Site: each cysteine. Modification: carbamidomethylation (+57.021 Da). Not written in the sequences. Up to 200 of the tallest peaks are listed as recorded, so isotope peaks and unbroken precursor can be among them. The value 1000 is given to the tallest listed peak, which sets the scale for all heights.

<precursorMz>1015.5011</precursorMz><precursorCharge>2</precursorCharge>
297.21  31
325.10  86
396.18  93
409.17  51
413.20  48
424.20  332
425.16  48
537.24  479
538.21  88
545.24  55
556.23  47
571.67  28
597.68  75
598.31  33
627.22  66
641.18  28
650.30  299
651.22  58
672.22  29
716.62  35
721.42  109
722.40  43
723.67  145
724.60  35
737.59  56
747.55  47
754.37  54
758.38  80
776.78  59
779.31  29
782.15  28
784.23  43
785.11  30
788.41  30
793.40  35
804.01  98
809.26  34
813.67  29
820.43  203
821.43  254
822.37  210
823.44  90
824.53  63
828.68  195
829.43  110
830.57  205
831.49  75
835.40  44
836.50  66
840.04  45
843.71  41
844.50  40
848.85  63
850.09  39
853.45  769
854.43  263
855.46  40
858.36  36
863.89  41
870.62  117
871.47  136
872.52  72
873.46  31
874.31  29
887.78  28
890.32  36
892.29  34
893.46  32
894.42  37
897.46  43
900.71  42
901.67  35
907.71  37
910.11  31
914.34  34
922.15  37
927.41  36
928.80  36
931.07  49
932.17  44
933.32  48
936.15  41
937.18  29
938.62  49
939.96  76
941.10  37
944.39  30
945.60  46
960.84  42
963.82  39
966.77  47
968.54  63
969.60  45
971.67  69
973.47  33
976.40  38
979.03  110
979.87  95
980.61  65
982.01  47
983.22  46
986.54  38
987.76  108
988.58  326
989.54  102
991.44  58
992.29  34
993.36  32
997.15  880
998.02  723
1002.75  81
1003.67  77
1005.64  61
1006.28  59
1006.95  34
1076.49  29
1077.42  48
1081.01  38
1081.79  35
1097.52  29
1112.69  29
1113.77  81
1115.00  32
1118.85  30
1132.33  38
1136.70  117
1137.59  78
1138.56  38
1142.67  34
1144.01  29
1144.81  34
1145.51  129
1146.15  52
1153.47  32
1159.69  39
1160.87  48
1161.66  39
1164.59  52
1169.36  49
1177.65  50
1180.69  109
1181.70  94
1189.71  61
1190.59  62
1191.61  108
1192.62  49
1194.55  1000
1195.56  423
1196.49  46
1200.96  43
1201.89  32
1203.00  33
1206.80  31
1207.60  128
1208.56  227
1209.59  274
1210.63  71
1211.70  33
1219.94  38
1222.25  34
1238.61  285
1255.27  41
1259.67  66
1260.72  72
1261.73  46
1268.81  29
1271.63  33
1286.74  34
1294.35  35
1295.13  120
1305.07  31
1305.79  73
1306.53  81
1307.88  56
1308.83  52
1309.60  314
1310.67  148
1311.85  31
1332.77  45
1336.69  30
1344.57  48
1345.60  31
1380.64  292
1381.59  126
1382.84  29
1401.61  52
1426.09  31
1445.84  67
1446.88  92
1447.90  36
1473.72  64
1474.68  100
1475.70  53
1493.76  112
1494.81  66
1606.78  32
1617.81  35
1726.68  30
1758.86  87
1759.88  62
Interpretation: [Gln->pyro-Glu]-QNVVLLADPEDPEAFHPR [99%]
Mods: cyclisation to pyroglutamate on the N-terminus; Formula: C91H136N24O29; Calculated monoisotopic mass: 2028.9905 Da; Error: -1.4 ppm; Matched intensity: 33%; Bond coverage: 12 of 17; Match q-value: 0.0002; Organism: Chlamydomonas reinhardtii; Measured neutral mass: 2028.988 Da; Order taken from the database: Q1-V3, P12-A14, P17-R18
Labelled peaks: 409.17 [y3], 556.23 [y4], 853.45 [y7], 968.54 [y8], 1097.52 [y9], 1194.55 [y10], 1309.60 [y11], 1380.64 [y12], 1493.76 [y13], 1606.78 [y14], 804.01 [y14++], 325.10 [b3], 424.20 [b4], 537.24 [b5], 650.30 [b6], 721.42 [b7], 836.50 [b8], 1474.68 [b14], 1758.86 [b16], 835.40 [y7-H2O], 297.21 [a3], 396.18 [a4], 425.16 [b4 13C], 538.21 [b5 13C], 651.22 [b6 13C], 722.40 [b7 13C], 854.43 [y7 13C], 969.60 [y8 13C], 1195.56 [y10 13C], 1310.67 [y11 13C], 1381.59 [y12 13C], 1494.81 [y13 13C], 1759.88 [b16 13C]

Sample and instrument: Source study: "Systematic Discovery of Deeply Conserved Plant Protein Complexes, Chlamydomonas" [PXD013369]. This one is from Chlamydomonas reinhardtii. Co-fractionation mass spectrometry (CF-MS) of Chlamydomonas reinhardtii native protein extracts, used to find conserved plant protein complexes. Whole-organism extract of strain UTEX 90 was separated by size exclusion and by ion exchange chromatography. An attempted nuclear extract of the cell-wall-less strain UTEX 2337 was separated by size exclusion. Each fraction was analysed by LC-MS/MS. Sample details: run type: fraction series; strain: UTEX 2337 (cell wall-less); material: whole cells; extract: nuclear extract (CelLytic PN kit); method: size exclusion fractionation (BioSep-SEC-s4000), Orbitrap Fusion; fraction: 14. The digest was prepared with trypsin. Expect fragment mass errors of up to 0.5 m/z.